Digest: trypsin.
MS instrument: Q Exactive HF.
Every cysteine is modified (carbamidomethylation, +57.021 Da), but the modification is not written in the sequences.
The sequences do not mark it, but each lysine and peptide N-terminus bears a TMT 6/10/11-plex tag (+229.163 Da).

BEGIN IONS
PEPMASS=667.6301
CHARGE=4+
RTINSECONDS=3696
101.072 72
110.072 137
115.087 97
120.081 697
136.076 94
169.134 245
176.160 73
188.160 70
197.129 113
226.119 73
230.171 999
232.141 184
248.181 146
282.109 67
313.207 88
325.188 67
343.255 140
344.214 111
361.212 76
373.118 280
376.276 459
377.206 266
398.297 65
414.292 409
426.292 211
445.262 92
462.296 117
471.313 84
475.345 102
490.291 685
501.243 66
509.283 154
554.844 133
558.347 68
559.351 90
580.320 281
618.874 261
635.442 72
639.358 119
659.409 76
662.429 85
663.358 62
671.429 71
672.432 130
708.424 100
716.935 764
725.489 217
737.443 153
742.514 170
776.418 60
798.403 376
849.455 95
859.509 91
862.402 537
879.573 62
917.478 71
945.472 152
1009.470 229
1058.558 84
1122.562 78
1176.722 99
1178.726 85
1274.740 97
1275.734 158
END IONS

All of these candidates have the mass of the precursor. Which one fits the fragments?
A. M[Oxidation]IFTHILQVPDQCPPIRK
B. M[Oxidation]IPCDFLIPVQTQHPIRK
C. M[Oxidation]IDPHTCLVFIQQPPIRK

Result: B, M[Oxidation]IPCDFLIPVQTQHPIRK. Series b and y, matched ions: 4 for A, 11 for B and 4 for C.

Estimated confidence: 99%
Fragment assignments: cleaved tag = 230.171 | y10²⁺ = 716.935 | F immonium = 120.081 | b2 = 490.291 | b5 = 862.402 | y1 = 376.276 | b5-CH4SO = 798.403 | PCD internal = 373.118 | b1 = 377.206 | y8²⁺ = 618.874 | PV-CO internal = 169.134 | b6 = 1009.470 | y4-NH3 = 725.489 | b2-CH4SO = 426.292 | y4 = 742.514 | b6-CH4SO = 945.472 | H immonium = 110.072 | y7²⁺ = 554.844 | a2 = 462.296 | PV internal = 197.129 | y10-NH3²⁺ = 708.424 | a3 = 559.351 | b7-CH4SO = 1058.558 | b7 = 1122.562 | y9-H2O²⁺ = 659.409 | Q immonium = 101.072 | PVQ internal = 325.188 | y5 = 879.573